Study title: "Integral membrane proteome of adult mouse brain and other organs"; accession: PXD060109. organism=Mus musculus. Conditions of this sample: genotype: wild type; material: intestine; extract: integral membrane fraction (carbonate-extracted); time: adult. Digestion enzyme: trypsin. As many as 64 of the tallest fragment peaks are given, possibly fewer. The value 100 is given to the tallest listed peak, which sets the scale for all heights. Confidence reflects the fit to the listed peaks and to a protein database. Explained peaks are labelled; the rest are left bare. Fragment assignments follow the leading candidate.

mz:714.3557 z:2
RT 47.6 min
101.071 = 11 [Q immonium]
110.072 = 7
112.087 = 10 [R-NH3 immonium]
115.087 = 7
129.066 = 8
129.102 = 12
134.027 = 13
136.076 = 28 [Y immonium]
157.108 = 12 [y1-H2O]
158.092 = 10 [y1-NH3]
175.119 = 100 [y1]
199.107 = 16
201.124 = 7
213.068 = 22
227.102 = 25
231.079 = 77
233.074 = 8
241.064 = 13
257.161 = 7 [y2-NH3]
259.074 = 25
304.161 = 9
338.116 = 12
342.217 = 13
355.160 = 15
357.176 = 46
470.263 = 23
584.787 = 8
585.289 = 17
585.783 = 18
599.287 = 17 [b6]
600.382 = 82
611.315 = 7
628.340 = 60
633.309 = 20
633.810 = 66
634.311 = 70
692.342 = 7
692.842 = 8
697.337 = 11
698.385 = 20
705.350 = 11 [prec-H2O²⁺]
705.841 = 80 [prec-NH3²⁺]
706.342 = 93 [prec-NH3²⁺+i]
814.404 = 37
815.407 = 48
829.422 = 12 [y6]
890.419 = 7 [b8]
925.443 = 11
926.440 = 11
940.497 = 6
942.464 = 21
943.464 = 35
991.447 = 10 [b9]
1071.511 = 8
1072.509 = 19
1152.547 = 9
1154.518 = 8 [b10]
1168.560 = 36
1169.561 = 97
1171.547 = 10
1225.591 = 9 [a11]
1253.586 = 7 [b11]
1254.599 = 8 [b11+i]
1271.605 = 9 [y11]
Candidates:
#1 RANGAEYQTYVR (0.99)
Modified residues: none
Intensity explained: 29%
Cleavages seen: 6 of 11
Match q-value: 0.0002
Protein match: Sucrase-isomaltase, intestinal (Sis, F8VQM5)
Residues: 425-436
Taxon: Mus musculus
Order taken from the database: A2-E6, Y7-Q8